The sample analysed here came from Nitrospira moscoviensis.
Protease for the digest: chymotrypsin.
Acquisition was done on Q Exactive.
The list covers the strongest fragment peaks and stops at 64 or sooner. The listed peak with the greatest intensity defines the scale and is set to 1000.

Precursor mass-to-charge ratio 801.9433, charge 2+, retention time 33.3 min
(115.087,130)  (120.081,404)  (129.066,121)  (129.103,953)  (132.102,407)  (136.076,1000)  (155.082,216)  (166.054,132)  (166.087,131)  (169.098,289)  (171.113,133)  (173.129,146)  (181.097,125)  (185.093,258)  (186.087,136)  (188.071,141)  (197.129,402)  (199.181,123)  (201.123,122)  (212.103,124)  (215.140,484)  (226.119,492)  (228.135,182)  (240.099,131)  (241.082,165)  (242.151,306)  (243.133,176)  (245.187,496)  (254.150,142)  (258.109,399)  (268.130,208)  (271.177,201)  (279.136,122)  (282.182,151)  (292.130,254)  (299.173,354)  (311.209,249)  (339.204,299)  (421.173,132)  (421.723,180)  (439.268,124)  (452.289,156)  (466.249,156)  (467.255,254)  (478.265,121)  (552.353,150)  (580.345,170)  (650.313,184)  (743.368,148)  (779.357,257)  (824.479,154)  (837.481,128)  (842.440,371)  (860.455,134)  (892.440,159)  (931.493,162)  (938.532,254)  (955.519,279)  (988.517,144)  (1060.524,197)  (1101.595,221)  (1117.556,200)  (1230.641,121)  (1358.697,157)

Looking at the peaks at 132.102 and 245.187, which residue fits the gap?
That is a gap of 113.085, so it matches leucine or isoleucine (L/I) (residue mass 113.084).

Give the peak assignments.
{"y1": 132.10, "y2": 245.19, "b2": 129.07, "b3": 242.15, "b4": 299.17, "b7": 580.35, "b9": 837.48, "b10": 938.53, "b11": 1101.60, "b13": 1358.70, "a4": 271.18, "a7": 552.35, "internal GPA": 226.12, "internal PAI": 282.18, "internal ALGP": 339.20, "internal YQE": 421.17, "immonium Y": 136.08}

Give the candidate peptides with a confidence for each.
GALGPAIKETYQELL (prob. 99%)

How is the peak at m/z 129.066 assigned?
What appears at m/z 129.066 is b2, namely the first 2 residues (GA), charge 1+.